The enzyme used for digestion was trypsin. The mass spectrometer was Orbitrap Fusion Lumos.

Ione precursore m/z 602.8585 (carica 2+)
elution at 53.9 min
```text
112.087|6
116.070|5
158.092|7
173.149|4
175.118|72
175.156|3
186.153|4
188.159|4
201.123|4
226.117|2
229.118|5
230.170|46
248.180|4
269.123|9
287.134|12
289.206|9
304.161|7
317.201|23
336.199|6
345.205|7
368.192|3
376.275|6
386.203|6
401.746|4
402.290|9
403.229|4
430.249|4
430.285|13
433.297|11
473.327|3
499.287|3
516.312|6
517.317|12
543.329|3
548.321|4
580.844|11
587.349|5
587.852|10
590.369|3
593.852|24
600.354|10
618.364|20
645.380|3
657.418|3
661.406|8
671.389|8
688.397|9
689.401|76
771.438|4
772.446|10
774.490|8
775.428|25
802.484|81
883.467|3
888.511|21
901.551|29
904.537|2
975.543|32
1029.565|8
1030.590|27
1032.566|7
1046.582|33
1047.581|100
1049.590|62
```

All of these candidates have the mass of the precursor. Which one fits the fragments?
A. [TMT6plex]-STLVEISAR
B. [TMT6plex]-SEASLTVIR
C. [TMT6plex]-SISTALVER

Chosen: C ([TMT6plex]-SISTALVER). Per candidate, the matched b and y ions number 4 for A, 4 for B and 16 for C.

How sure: 0.99
Peak labels:
mz,ion
112.087,Imm-R-NH3
158.092,y1-NH3
175.118,y1
201.123,internal IS
229.118,internal VE
230.170,cleaved tag
287.134,y2-NH3
289.206,a1
304.161,y2
317.201,b1
386.203,y3-NH3
402.290,a2
403.229,y3
430.285,b2
499.287,y4-NH3
516.312,y4
517.317,b3
587.349,y5
590.369,a4
593.852,precursor-H2O^2
600.354,b4-H2O
618.364,b4
661.406,a5
671.389,b5-H2O
688.397,y6
689.401,b5
774.490,a6
775.428,y7
802.484,b6
888.511,y8
901.551,b7
1030.590,b8